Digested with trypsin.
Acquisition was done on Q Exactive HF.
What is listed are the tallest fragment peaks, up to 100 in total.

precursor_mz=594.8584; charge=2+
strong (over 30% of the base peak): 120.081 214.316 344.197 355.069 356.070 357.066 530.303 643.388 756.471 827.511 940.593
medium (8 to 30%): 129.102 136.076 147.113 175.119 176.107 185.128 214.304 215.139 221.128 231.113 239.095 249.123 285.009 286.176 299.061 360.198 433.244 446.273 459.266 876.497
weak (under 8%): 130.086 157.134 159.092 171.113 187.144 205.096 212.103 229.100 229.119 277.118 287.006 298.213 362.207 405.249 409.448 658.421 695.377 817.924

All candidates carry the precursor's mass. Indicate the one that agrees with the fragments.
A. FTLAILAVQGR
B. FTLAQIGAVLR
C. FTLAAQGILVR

Pick A, FTLAILAVQGR. Matched fragment ions of the b and y series: 11 for A, 7 for B and 7 for C.

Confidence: 99%
Assigned peaks:
Imm-F	120.081
LA-CO internal	157.134
AV internal	171.113
y1	175.119
LA internal	185.128
TL-CO internal	187.144
TL internal	215.139
a2	221.128
b2-H2O	231.113
b2	249.123
TLA internal	286.176
LAI internal	298.213
b3-H2O	344.197
y3	360.198
b3	362.207
a4	405.249
b4	433.244
y4	459.266
y5	530.303
y6	643.388
y7	756.471
y8	827.511
y9	940.593